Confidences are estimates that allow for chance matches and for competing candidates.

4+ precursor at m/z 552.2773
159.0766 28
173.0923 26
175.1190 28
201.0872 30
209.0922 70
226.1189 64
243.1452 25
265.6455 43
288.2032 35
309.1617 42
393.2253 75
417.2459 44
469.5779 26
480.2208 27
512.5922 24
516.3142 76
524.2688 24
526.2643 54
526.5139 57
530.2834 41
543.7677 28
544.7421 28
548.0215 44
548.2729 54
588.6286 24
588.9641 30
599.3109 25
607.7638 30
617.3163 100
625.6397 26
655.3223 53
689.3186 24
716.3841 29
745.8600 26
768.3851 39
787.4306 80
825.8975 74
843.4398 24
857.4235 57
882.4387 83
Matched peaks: 173.0923 (int AE-CO), 175.1190 (y1+), 201.0872 (int AE), 226.1189 (b2-NH3+), 243.1452 (b2+), 265.6455 (y4++), 309.1617 (y5++), 393.2253 (y3+), 469.5779 (y11+++), 512.5922 (y12+++), 530.2834 (y4+), 548.0215 (prec-NH3++++), 548.2729 (prec-NH3++++ 13C), 588.6286 (y14+++), 588.9641 (y14+++ 13C), 599.3109 (y5-H2O+), 617.3163 (y5+), 655.3223 (y16+++), 689.3186 (b11++), 716.3841 (y6+), 745.8600 (b12++), 768.3851 (y12++), 825.8975 (y13++), 882.4387 (y14++)
Sequence: NKAELDEYREELVSHFAR
Probability: 99%
Precursor error: -0.6 ppm | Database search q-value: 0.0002 | Source protein: Z-ring associated protein G (zapG, P0ADW5) | Protein positions: 41-58 | Measured neutral mass: 2205.080 Da

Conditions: Biological source: Escherichia coli. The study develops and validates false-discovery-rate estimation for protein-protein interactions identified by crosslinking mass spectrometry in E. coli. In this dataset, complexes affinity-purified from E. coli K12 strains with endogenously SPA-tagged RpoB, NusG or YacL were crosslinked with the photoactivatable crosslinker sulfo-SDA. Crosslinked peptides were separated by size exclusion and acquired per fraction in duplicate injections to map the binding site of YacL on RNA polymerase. Sample conditions: run type: fraction series; strain: K12; material: affinity pull-down eluate from cell lysate; genotype: SPA-tagged nusG; treatment: anti-FLAG pull-down, bait NusG; extract: sulfo-SDA crosslinked tryptic peptides, peptide size exclusion fraction; fraction: SEC fraction 08. Protein digestion was performed with trypsin. The mass spectrometer used for acquisition was Orbitrap Fusion Lumos.